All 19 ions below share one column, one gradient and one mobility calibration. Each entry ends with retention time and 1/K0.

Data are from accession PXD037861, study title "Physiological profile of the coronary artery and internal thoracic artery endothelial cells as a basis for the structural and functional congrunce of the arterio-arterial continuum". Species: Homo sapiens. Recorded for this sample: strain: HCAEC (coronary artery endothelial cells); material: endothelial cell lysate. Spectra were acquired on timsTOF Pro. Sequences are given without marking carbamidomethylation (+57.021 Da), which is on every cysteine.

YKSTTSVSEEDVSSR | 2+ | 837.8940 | 9.6 min | 1.069
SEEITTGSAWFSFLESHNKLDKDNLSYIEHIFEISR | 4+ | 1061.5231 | 45.3 min | 1.221
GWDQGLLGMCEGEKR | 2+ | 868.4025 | 25.2 min | 1.163
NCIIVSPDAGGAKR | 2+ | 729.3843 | 13.1 min | 1.050
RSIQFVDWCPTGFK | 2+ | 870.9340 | 29.8 min | 1.116
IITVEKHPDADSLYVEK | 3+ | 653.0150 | 18.1 min | 0.945
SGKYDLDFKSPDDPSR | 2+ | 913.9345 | 16.6 min | 1.126
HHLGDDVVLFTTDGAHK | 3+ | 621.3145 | 20.1 min | 0.931
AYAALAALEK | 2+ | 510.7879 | 22.9 min | 0.873
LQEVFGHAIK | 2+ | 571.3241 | 17.3 min | 0.959
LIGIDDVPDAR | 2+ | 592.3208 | 23.4 min | 0.931
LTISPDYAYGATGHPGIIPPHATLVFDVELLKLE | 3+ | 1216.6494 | 43.3 min | 1.225
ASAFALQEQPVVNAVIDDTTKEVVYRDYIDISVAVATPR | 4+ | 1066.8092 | 46.6 min | 1.243
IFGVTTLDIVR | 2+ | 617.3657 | 33.8 min | 0.959
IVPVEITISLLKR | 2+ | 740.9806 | 36.2 min | 1.089
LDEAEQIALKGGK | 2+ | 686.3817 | 15.7 min | 1.025
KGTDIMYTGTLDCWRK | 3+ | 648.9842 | 22.3 min | 0.953
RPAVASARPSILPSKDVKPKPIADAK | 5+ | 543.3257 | 14.0 min | 0.928
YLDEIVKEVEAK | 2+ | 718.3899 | 27.1 min | 1.072